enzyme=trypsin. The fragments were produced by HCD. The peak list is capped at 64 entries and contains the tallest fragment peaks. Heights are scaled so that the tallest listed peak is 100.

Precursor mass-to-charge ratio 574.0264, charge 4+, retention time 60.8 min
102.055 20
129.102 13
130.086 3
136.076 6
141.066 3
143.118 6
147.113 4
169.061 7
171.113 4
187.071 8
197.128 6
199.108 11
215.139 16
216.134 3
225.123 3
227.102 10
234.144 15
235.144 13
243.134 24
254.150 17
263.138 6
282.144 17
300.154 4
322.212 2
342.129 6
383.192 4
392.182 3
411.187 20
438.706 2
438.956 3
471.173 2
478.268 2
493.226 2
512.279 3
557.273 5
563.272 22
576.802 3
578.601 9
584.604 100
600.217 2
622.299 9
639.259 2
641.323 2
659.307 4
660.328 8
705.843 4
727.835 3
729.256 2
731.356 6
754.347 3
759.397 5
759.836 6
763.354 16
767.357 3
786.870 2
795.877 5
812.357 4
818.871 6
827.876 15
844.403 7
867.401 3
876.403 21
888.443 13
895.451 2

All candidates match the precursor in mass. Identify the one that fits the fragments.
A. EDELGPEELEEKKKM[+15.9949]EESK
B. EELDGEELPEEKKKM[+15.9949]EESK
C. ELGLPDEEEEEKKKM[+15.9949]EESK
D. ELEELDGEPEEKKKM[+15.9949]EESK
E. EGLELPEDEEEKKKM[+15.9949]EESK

Best fit: E

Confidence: almost certain, 99%
Fragment ions: 102.06 -> a1 | 129.10 -> y1-H2O | 130.09 -> y1-NH3 | 143.12 -> int(GL-CO) | 147.11 -> y1 | 169.06 -> b2-H2O | 171.11 -> int(GL) | 187.07 -> b2 | 199.11 -> int(PE-CO) | 215.14 -> int(LE-CO) | 216.13 -> y2-H2O | 225.12 -> int(LE-H2O) | 227.10 -> int(PE) | 234.14 -> y2 | 243.13 -> int(LE) | 282.14 -> b3-H2O | 300.15 -> b3 | 342.13 -> int(PED) | 411.19 -> b4-H2O | 471.17 -> int(PEDE) | 512.28 -> y8++ | 576.80 -> y9++ | 584.60 -> y14+++ | 600.22 -> int(PEDEE) | 622.30 -> y15+++ | 639.26 -> y5 | 641.32 -> y10++ | 705.84 -> y11++ | 729.26 -> int(PEDEEE) | 731.36 -> y12-CH4SO++ | 754.35 -> y12-H2O++ | 763.35 -> y12++ | 767.36 -> y6 | 795.88 -> y13-CH4SO++ | 818.87 -> y13-H2O++ | 827.88 -> y13++ | 844.40 -> y14-CH4SO++ | 867.40 -> y14-H2O++ | 876.40 -> y14++ | 895.45 -> y7